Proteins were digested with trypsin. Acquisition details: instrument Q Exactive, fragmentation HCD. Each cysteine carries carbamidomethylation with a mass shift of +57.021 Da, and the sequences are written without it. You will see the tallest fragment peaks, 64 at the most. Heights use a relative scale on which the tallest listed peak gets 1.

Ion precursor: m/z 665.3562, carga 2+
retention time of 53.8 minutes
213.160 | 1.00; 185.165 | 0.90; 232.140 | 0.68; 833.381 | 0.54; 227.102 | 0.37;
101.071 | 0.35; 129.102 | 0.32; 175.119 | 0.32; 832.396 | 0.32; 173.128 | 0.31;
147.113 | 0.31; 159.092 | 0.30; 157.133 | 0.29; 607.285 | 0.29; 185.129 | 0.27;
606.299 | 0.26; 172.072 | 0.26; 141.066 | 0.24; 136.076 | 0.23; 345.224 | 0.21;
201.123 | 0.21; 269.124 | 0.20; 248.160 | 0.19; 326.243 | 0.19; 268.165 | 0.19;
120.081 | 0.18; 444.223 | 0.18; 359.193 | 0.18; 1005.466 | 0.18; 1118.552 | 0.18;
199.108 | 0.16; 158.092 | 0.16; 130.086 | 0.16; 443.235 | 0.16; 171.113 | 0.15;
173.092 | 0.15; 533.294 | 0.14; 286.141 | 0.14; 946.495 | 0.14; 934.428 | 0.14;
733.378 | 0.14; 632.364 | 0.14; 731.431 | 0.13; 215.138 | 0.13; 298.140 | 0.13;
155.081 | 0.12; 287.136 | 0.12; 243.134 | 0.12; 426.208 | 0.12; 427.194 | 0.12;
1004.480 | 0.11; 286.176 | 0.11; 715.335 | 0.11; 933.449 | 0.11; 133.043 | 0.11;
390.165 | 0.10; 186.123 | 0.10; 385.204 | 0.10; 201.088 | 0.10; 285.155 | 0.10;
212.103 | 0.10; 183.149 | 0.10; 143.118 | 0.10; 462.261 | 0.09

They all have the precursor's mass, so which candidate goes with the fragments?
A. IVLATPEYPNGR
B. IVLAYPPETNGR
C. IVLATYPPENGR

A

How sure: strong, 90%
What each peak is: immonium Y 136.076, y1-NH3 158.092, y1 175.119, a2 185.165, b2 213.160, y2 232.140, internal LAT-H2O 268.165, internal PNG 269.124, internal LAT 286.176, b3 326.243, internal PEY 390.165, y4-NH3 426.208, y4 443.235, y5 606.299, y7 832.396, y8 933.449, y9 1004.480
Likely also present: GTQAEIVVADVTK [z=2] - y1 147.113, y2 248.160, b3 287.136, y5 533.294, y6 632.364, y7 731.431